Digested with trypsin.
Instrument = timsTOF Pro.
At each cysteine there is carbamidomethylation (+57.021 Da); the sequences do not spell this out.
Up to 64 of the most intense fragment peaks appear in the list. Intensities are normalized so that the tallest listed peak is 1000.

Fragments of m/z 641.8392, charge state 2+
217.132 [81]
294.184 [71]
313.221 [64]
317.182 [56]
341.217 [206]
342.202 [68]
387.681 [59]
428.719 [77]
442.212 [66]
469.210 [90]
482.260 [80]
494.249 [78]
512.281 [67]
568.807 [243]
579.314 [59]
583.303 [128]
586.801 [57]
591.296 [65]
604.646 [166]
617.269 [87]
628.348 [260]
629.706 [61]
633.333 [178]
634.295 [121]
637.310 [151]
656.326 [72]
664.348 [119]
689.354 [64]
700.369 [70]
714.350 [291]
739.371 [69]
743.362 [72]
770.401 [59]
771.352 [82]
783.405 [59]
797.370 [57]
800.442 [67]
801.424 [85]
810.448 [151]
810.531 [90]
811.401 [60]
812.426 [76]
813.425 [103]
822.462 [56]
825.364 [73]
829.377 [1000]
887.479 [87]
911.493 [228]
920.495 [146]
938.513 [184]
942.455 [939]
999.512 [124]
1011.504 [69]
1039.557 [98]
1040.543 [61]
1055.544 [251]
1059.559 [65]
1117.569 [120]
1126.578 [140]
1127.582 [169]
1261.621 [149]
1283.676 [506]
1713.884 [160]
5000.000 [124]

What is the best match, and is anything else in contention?
GVAIIDMTSFTK
How sure: almost certain, 99%
Not ruled out: none close

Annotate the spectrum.
y4+: 482.260
y5+: 583.303
y6+: 714.350
y7+: 829.377
y8+: 942.455
y9+: 1055.544
y10+: 1126.578
b4+: 341.217
b7+: 700.369
b8+: 801.424
b8-H2O+: 783.405
a4+: 313.221
prec-NH3++: 633.333
IID internal: 342.202
y10+ isotope: 1127.582

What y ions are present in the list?
y4, y5, y6, y7, y8, y9 and y10.

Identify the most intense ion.
The ion y7+ accounts for m/z 829.377: the last 7 residues (DMTSFTK), charge 1+.